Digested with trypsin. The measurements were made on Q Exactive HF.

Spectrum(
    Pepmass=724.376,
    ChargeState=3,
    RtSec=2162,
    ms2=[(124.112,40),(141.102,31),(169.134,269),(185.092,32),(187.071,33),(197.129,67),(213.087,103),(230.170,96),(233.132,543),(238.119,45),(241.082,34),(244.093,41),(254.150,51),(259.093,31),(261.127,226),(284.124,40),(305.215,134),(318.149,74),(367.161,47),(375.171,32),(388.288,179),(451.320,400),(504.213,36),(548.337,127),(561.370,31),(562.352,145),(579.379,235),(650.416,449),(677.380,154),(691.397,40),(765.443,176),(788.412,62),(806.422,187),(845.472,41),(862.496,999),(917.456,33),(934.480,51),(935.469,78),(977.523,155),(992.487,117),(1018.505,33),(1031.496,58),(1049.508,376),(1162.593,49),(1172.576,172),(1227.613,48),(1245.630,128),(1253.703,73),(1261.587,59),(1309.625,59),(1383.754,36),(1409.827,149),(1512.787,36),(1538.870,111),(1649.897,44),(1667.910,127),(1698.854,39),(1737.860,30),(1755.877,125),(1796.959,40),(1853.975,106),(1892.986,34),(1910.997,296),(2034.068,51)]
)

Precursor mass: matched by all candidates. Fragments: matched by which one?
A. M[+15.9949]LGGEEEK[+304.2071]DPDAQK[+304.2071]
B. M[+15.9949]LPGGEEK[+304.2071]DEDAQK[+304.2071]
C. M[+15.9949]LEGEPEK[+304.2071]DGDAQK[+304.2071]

A fits best. The number of matched b and y ions is 17 for A, 7 for B and 6 for C.

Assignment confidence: near certain
Peak annotations:
451.320	y1
579.379	y2
650.416	y3
765.443	y4
862.496	y5
977.523	y6
1409.827	y7
1538.870	y8
1667.910	y9
1796.959	y10
1853.975	y11
1910.997	y12
261.127	b2
318.149	b3
375.171	b4
504.213	b5
1309.625	b9
561.370	y2-H2O
562.352	y2-NH3
845.472	y5-NH3
1649.897	y9-H2O
1892.986	y12-H2O
197.129	b2-CH4SO
254.150	b3-CH4SO
1245.630	b9-CH4SO
233.132	a2
185.092	internal-DP-CO
187.071	internal-GE
213.087	internal-DP
241.082	internal-EE-H2O
244.093	internal-GGE
259.093	internal-EE
284.124	internal-PDA
548.337	internal-K[+304.2071]D
677.380	internal-EK[+304.2071]D
691.397	internal-EEK[+304.2071]
806.422	internal-EEK[+304.2071]D
305.215	tag ion